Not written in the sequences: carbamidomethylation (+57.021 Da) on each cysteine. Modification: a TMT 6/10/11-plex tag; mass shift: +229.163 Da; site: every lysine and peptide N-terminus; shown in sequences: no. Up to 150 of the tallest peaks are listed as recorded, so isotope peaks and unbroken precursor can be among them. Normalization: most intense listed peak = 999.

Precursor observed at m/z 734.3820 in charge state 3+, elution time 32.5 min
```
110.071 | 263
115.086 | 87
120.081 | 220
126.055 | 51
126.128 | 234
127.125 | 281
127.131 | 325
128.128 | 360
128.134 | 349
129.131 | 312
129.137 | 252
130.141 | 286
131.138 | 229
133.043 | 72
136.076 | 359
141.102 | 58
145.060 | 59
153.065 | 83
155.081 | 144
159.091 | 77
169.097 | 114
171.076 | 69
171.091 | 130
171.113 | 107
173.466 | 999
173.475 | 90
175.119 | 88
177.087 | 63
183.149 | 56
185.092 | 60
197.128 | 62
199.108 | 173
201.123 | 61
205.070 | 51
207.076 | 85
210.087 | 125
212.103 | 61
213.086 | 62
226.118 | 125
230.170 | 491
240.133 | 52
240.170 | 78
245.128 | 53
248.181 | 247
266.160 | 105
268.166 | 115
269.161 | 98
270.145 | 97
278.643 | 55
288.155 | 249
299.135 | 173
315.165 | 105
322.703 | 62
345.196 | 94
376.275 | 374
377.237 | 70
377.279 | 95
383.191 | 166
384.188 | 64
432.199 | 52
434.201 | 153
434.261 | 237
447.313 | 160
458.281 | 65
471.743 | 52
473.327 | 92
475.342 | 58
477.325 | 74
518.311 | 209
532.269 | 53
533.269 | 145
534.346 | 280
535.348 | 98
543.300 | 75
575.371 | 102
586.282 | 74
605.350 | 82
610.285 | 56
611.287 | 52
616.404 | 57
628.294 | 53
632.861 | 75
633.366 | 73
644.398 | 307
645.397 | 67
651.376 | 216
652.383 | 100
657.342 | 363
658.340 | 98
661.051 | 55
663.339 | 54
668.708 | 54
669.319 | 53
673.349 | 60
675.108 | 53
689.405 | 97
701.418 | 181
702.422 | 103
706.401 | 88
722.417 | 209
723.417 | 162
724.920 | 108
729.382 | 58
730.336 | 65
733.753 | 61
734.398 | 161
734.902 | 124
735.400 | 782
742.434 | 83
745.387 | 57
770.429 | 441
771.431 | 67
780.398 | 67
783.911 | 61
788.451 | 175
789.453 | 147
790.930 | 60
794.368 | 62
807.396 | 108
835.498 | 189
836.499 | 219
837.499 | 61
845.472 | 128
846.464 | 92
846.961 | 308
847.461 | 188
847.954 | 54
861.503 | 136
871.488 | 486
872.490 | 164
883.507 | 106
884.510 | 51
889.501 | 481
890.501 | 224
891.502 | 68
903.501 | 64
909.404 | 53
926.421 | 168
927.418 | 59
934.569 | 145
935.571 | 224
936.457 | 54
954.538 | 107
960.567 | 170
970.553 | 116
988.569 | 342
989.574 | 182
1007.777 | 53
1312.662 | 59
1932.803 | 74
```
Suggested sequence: FGPIGSTVPGLDGSTPSNPTA [90%]
Modified residues: only the fixed ones; Molecular formula: C94[13C]4H154N23[15N]O33; Monoisotopic mass: 2200.1215 Da; Error: +1.2 ppm; Backbone bonds with an ion: 9 of 20; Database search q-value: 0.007; Source protein: Glucanase (CTHT_0031000, G0S477)
Marked peaks: 288.155 y3, 586.282 y6, 377.237 b1, 434.261 b2, 644.398 b4, 701.418 b5, 788.451 b6, 889.501 b7, 988.569 b8, 270.145 y3-H2O, 384.188 y4-H2O, 669.319 y7-H2O, 871.488 b7-H2O, 970.553 b8-H2O, 616.404 a4, 861.503 a7, 960.567 a8, 268.166 internal-GPI, 299.135 internal-PSN, 383.191 internal-PGLD, 120.081 immonium F, 230.170 intact tag, 126.128 reporter ion, 127.125 reporter ion, 127.131 reporter ion, 128.128 reporter ion, 128.134 reporter ion, 129.131 reporter ion, 129.137 reporter ion, 130.141 reporter ion, 131.138 reporter ion, 645.397 b4 iso1, 702.422 b5 iso1, 789.453 b6 iso1, 872.490 b7-H2O iso1, 890.501 b7 iso1, 891.502 b7 iso2, 989.574 b8 iso1

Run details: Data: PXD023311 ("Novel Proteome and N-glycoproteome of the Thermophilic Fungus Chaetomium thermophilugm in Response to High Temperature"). The sample comes from Thermochaetoides thermophila. Sample details: strain: CGMCC 3.17990; material: mycelium; medium: CCM medium; time: 3 days growth; temperature: 30, 50 and 55 °C mixed in one TMT set; fraction: 1. The digest was prepared with trypsin. Instrument: Q Exactive Plus (fragmentation by HCD).